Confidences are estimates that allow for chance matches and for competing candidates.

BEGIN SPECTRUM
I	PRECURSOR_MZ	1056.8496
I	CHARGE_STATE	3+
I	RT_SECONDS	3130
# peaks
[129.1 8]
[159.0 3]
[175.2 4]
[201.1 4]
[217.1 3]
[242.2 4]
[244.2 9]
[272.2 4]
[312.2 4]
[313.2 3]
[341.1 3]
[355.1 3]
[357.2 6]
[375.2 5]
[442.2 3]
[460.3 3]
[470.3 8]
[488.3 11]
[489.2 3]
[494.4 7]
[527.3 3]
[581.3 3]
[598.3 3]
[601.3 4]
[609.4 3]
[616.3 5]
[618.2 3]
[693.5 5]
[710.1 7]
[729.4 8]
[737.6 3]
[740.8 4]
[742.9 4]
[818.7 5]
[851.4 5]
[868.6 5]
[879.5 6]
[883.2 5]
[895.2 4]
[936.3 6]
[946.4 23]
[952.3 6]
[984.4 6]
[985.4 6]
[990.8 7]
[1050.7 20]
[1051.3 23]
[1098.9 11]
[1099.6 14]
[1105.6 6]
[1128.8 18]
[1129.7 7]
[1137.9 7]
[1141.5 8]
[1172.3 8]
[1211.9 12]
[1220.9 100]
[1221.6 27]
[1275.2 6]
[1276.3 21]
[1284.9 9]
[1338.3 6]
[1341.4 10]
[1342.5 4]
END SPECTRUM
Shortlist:
  ISESALQPSPPPRGDYDDEVFMKDLHPK - 90%
Modified residues: none; Molecular formula: C140H214N36O46S; Theoretical neutral mass: 3167.5234 Da; Mass error: +1.1 ppm; Taxon: Mus musculus; Observed mass: 3167.527 Da
Peak identities:
129.1: y1-H2O+
201.1: b2+
244.2: y2+
312.2: b3-H2O+
470.3: b5-H2O+
488.3: b5+
489.2: b5+ M+1
494.4: y4+
601.3: b6+
609.4: y5+
729.4: b7+
868.6: y7+
1128.8: y19++
1172.3: y20++
1211.9: y21-H2O++
1220.9: y21++
1284.9: y22++
1338.3: b24++
1341.4: y23++

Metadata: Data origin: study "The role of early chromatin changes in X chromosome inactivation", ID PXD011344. The sample analysed here came from Mus musculus. Conditions of this sample: strain: TX1072 female embryonic stem cell line or derived clone; material: embryonic stem cell nuclear extract; extract: anti-FLAG immunoprecipitation, on-bead digest. The protein sample was treated with trypsin for digestion. Run on Orbitrap Fusion, fragmented with HCD. Fragment tolerance: 0.5 m/z.